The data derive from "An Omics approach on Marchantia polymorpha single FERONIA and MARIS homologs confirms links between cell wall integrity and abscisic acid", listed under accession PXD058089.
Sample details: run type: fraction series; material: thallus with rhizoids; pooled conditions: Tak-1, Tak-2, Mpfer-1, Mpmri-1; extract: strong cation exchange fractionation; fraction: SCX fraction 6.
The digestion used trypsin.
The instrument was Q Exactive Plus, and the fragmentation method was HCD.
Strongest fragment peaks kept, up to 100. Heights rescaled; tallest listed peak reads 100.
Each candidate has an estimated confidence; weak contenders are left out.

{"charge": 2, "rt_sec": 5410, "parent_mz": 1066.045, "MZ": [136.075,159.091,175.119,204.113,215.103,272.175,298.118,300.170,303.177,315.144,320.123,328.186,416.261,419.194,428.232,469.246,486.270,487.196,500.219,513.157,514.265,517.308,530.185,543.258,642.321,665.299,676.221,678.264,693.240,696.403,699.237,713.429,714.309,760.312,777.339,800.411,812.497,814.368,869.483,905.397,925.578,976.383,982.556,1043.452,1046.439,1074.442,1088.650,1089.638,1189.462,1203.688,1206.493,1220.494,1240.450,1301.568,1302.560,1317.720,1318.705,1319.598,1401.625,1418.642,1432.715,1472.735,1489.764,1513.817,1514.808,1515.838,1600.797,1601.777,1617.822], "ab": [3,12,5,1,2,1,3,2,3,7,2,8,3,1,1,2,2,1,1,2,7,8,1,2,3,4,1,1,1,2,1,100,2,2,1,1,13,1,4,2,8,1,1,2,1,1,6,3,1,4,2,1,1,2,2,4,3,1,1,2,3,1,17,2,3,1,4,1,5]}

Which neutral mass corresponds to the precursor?
With 1.00728 as the proton mass, (m/z − 1.00728) × 2 = 2130.075 Da.

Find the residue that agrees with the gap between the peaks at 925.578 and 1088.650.
The peaks are 163.072 apart, matching tyrosine (Y) with residue mass 163.063.

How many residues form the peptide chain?
Its length is 18 residues.

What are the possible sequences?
{"VDIWQGDNDYLVPVTLQR": "99%"}

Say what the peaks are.
713.429 y6; 1489.764 y13; 812.497 y7; 159.091 immonium W; 925.578 y8; 328.186 b3; 517.308 y4; 315.144 int WQ; 514.265 b4; 1088.650 y9; 175.119 y1; 1617.822 y14; 1600.797 y14-NH3; 1203.688 y10; 1317.720 y11; 1432.715 y12; 303.177 y2; 642.321 b5; 136.075 immonium Y; 416.261 y3; 486.270 a4; 300.170 int IW; 215.103 b2; 696.403 y6-NH3; 1043.452 b9; 1302.560 b11-NH3; 1206.493 b10; 543.258 int DIWQ; 1418.642 b12; 1301.568 b11-H2O; 272.175 int IW-CO; 1189.462 b10-NH3; 800.411 y14-H2O²⁺; 1319.598 b11; 1401.625 b12-NH3; 487.196 int WQGD; 1472.735 y13-NH3; 814.368 b7

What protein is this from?
Serine aminopeptidase S33 domain-containing protein (Mp_1g04050, A0AAF6ALB0), residues 317 to 334 (other genes whose proteins hold it: 1).

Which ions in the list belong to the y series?
y1, y2, y3, y4, y6, y7, y8, y9, y10, y11, y12, y13 and y14.